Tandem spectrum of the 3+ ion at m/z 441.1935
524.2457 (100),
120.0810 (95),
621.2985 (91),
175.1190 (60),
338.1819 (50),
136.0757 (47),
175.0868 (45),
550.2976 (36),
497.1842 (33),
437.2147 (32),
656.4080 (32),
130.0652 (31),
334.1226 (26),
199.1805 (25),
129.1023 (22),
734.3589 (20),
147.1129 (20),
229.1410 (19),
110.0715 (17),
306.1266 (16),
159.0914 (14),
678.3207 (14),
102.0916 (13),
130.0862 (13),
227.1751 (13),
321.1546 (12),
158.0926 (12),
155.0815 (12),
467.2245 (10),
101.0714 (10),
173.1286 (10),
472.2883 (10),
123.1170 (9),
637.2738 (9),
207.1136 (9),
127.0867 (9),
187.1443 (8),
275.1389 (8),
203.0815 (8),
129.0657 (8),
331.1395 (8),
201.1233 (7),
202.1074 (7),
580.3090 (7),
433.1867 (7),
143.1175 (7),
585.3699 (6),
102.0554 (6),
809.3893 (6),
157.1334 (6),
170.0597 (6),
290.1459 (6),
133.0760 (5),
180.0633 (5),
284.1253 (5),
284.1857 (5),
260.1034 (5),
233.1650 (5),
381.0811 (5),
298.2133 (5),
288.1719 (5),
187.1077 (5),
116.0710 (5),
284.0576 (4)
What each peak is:
immonium E	102.0554
immonium F	120.0810
internal GP-CO	127.0867
immonium Y	136.0757
internal GP	155.0815
y1-NH3	158.0926
immonium W	159.0914
y1	175.1190
internal PGE	284.1253
a2	306.1266
y2-NH3	321.1546
b2	334.1226
y2	338.1819
b3-CH4SO	433.1867
y3	467.2245
b3	497.1842
y4	524.2457
y5	621.2985
b5-CH4SO	637.2738
y6	678.3207
Putative peptide: M[Oxidation]WYFGPGEYR
Assignment confidence: very strong
Matched intensity: 54% | Order not fixed by the main ion series: M1-W2

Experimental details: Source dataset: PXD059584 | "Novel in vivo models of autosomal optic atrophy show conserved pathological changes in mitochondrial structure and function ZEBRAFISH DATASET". Taxon: Danio rerio. Conditions of this sample: material: larval heads. Cleavage enzyme: trypsin. For these measurements the instrument was Q Exactive. Note that fragments of known charge are reported as if singly charged.